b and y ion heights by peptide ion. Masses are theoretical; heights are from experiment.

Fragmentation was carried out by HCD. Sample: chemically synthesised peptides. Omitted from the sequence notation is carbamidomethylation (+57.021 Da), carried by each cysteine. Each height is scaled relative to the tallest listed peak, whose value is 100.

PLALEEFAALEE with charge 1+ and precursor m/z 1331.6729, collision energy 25
211.1441 2% "b2"
282.1812 11% "b3"
395.2653 14% "b4"
461.2242 1% "y4"
524.3079 27% "b5"
653.3505 42% "b6"
679.3297 3% "y6"
800.4189 41% "b7"
808.3723 3% "y7"
871.4560 63% "b8"
937.4149 2% "y8"
942.4931 100% "b9"
1055.5771 47% "b10"
1184.6198 28% "b11"

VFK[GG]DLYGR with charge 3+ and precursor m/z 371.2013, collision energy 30
175.1190 24% "y1"
198.1055 4% "y3^2+"
232.1404 59% "y2"
245.1446 2% "b3^2+"
247.1441 10% "b2"
395.2037 100% "y3"
433.2299 3% "y6^2+"
469.2425 3% "b7^2+"
489.2820 5% "b3"
506.7642 3% "y7^2+"
508.2878 48% "y4"
604.3090 4% "b4"
623.3148 93% "y5"
865.4526 7% "y6"

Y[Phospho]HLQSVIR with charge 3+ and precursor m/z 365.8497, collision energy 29
175.1190 36% "y1"
194.1394 1% "y3^2+"
288.2030 100% "y2"
381.0959 70% "b2"
387.2714 18% "y3"
474.3035 31% "y4"
494.1799 31% "b3"
622.2385 11% "b4"
709.2705 3% "b5"

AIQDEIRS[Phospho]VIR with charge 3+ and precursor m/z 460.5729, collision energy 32
175.1190 100% "y1"
185.1284 34% "b2"
288.2030 21% "y2"
355.6891 7% "y5^2+"
387.2714 18% "y3"
412.2311 23% "y6^2+"
476.7524 24% "y7^2+"
534.2659 44% "y8^2+"
598.2952 25% "y9^2+"

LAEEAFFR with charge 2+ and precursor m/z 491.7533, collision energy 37
175.1190 47% "y1"
185.1284 67% "b2"
270.6501 1% "y4^2+"
314.1711 7% "b3"
322.1874 35% "y2"
469.2558 34% "y3"
540.2929 87% "y4"
669.3355 68% "y5"
798.3781 100% "y6"
869.4152 81% "y7"

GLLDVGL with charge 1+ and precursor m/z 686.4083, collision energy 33
132.1019 3% "y1"
171.1128 50% "b2"
189.1234 20% "y2"
284.1969 31% "b3"
288.1918 15% "y3"
399.2238 100% "b4"
403.2187 6% "y4"
498.2922 30% "b5"
516.3028 4% "y5"
555.3137 7% "b6"

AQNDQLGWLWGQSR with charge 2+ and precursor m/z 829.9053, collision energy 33
175.1190 13% "y1"
200.1030 30% "b2"
262.1510 16% "y2"
314.1459 7% "b3"
390.2096 7% "y3"
429.1729 12% "b4"
447.2310 54% "y4"
557.2314 4% "b5"
633.3104 57% "y5"
670.3155 4% "b6"
727.3369 1% "b7"
746.3944 42% "y6"
913.4163 2% "b8"
932.4737 22% "y7"
989.4952 100% "y8"
1026.5004 3% "b9"
1102.5792 38% "y9"
1212.5796 2% "b10"
1230.6378 15% "y10"
1345.6648 11% "y11"
1459.7076 18% "y12"

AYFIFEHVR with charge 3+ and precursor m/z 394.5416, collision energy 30
175.1190 12% "y1"
206.1268 5% "y3^2+"
235.1077 9% "b2"
270.6481 1% "y4^2+"
274.1874 6% "y2"
344.1823 18% "y5^2+"
400.7243 12% "y6^2+"
411.2463 24% "y3"
474.2585 5% "y7^2+"
540.2889 26% "y4"
687.3573 100% "y5"
800.4413 20% "y6"
947.5098 2% "y7"